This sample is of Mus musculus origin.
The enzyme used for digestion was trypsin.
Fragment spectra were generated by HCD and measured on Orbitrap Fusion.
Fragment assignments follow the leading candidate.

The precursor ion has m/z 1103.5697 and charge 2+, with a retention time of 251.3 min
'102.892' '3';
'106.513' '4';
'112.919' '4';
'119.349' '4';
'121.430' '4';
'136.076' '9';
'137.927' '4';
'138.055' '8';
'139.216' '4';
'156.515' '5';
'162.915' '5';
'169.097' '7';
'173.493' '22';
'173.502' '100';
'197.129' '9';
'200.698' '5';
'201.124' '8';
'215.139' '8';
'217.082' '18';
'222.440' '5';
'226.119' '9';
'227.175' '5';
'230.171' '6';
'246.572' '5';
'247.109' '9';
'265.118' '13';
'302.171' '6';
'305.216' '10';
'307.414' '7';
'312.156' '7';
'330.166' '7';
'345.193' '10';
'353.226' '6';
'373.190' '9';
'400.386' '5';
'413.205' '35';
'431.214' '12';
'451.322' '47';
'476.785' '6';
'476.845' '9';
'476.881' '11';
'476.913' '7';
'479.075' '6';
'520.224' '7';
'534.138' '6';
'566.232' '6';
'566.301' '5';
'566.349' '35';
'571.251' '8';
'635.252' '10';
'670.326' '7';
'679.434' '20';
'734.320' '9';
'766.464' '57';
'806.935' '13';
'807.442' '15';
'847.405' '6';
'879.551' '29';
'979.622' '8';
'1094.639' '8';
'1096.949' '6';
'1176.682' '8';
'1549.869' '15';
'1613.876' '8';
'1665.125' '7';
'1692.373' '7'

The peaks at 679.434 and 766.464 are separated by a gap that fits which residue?
Gap 87.030: serine (S), residue mass 87.032.

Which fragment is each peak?
451.322: y1
566.349: y2
679.434: y3
766.464: y4
879.551: y5
806.935: y12++
217.082: b2
330.166: b3
431.214: b4
1176.682: y8-CH4SO
312.156: b3-H2O
413.205: b4-H2O
302.171: a3
226.119: PAG internal
373.190: PAGF internal
520.224: PAGFM(+15.99) internal
635.252: PAGFM(+15.99)D internal
136.076: Imm-Y
305.216: intact tag
807.442: y12++ iso1

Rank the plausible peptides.
TDITYPAGFM(+15.99)DVISIDK(+304.21) (0.98)

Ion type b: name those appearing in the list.
b2, b3 and b4.

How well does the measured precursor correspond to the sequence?
A theoretical m/z of 1103.5673 puts the error at +2.2 ppm.

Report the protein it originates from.
Small ribosomal subunit protein eS4 (Rps4x, P62702), residues 78 to 94.

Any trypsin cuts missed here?
No missed sites.